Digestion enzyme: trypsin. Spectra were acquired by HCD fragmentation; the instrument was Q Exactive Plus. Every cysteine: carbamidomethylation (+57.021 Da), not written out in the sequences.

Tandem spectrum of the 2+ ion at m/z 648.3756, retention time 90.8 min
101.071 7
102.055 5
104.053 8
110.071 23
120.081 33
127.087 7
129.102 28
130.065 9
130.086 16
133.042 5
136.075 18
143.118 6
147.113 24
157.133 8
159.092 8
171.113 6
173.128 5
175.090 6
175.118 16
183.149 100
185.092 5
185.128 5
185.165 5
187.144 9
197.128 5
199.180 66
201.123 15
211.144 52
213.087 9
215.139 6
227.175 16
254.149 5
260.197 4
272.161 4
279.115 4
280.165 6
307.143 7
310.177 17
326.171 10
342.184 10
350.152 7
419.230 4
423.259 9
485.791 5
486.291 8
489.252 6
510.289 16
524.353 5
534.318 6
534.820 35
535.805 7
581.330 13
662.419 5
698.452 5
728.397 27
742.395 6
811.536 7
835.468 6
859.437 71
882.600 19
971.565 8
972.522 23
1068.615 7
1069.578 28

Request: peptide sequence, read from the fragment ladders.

The precursor m/z of 648.3756 at charge 2+ translates to a neutral mass of 1294.737 Da.

Reading the y ions from the C-terminus, with water plus a proton (19.018) as the start:
y1 147.113: +128.095 = K
y2 310.177: +163.064 = Y
y3 423.259: +113.082 = L/I
y4 510.289: +87.030 = S
y5 581.330: +71.041 = A
y6 728.397: +147.067 = F
y7 859.437: +131.040 = M
y8 972.522: +113.085 = L/I
y9 1069.578: +97.056 = P
Remainder from the last y ion to MH+: 226.17 = possibly L/I + L/I

Putting the steps together: [226.17 Da]PLMFASLYK. This is not a full sequence. Leu and Ile weigh the same, so both are written L.

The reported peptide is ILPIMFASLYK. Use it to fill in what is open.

226.17 Da is IL, whose residues add up to 226.168.
Whole peptide: calculated 1294.736 Da, measured 1294.737.

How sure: 99%
Peak identities: [(147.113, "y1"), (310.177, "y2"), (423.259, "y3"), (510.289, "y4"), (581.330, "y5"), (728.397, "y6"), (859.437, "y7"), (972.522, "y8"), (1069.578, "y9"), (227.175, "b2"), (129.102, "y1-H2O"), (130.086, "y1-NH3"), (199.180, "a2"), (173.128, "int. SL-CO"), (183.149, "int. LP-CO"), (201.123, "int. SL"), (211.144, "int. LP"), (254.149, "int. ASL-H2O"), (272.161, "int. ASL"), (279.115, "int. MF"), (342.184, "int. PIM"), (350.152, "int. MFA"), (419.230, "int. FASL"), (489.252, "int. PIMF"), (104.053, "immonium M"), (120.081, "immonium F"), (136.075, "immonium Y")]